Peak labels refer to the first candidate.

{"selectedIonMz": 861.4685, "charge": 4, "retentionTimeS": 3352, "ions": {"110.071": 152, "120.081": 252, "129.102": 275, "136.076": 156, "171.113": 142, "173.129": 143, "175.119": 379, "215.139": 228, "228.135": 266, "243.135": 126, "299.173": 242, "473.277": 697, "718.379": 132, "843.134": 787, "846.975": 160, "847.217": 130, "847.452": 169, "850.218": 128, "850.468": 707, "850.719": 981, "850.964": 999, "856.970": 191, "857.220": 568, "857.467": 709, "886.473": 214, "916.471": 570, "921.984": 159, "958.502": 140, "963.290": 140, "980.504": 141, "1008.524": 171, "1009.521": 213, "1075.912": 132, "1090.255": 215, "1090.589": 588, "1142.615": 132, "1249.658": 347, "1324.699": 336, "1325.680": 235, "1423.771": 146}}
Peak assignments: {"171.11": "AV internal", "173.13": "a2", "175.12": "y1", "215.14": "TI internal", "228.14": "LN internal", "243.14": "LE internal", "473.28": "y8^2", "843.13": "y22^3", "856.97": "precursor-H2O^4", "857.22": "precursor-NH3^4", "857.47": "precursor-NH3^4 13C", "916.47": "b8", "921.98": "b16^2", "1090.26": "b29^3", "1090.59": "b29^3 13C", "1142.62": "b20^2", "1249.66": "b22^2"}
Top hit: TVTIRSEEVREALTEQLNTIVDAVRTTLER (confidence 60%)

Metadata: The specimen is from Akkermansia muciniphila ATCC BAA-835. Enzyme: trypsin. Mass spectrometer Orbitrap Exploris 480, fragmentation HCD.